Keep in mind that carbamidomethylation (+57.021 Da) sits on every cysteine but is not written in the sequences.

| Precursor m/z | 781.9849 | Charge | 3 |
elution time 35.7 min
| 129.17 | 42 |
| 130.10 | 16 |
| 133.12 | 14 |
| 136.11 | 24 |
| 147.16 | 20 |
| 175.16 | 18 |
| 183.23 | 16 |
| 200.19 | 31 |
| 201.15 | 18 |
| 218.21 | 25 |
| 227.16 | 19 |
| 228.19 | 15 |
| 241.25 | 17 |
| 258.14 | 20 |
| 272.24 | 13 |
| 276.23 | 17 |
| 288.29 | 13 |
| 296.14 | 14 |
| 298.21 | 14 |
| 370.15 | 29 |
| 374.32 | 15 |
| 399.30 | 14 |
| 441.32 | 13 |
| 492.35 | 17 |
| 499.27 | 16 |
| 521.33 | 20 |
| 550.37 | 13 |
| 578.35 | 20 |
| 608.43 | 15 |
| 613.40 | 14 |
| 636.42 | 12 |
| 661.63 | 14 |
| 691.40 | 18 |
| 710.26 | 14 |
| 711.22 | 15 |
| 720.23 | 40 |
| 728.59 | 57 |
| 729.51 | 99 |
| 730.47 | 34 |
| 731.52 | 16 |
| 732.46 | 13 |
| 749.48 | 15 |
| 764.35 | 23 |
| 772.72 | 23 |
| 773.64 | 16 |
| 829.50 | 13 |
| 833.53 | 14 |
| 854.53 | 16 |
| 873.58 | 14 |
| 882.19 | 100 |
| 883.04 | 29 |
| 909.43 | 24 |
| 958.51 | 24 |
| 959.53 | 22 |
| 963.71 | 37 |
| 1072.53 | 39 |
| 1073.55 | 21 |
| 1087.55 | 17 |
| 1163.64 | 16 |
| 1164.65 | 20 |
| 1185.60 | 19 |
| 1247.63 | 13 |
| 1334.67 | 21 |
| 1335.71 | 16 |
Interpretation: GGSGCYPLDDHLYCQECNAK
Estimated confidence: almost certain
Alternative assignments: -
Modified residues: only the fixed ones | Elemental formula: C96H142N28O35S3 | Mass error: -1.1 ppm | Matched intensity: 31% | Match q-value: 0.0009 | From protein: Zyxin (A0A913YH93) | Observed mass: 2342.933 Da
Fragment ions: y1 147.16; y2 218.21; y4 492.35; y6 749.48; y7 909.43; y8 1072.53; y9 1185.60; y13 2+ 833.53; y14 2+ 882.19; y15 2+ 963.71; y1-H2O 129.17; y2-H2O 200.19; a8 764.35; immonium Y 136.11; y8 iso1 1073.55

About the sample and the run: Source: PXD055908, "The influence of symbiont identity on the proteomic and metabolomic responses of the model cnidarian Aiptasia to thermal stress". The analysed material came from Exaiptasia diaphana. Host fraction separated from symbionts by centrifugation, freeze-dried; proteins from metabolite-extraction pellet by filter-aided prep (SDC, reduction, alkylation, trypsin), C18 desalting; nanoLC C18 gradient, Orbitrap Fusion Lumos DDA top-20 HCD, ion-trap MS2. Sample details: material: host tissue fraction (symbionts removed). The protease used was trypsin. The instrument in this experiment was Orbitrap Fusion Lumos; ions were fragmented by HCD. Expect fragment mass errors of up to 0.5 m/z.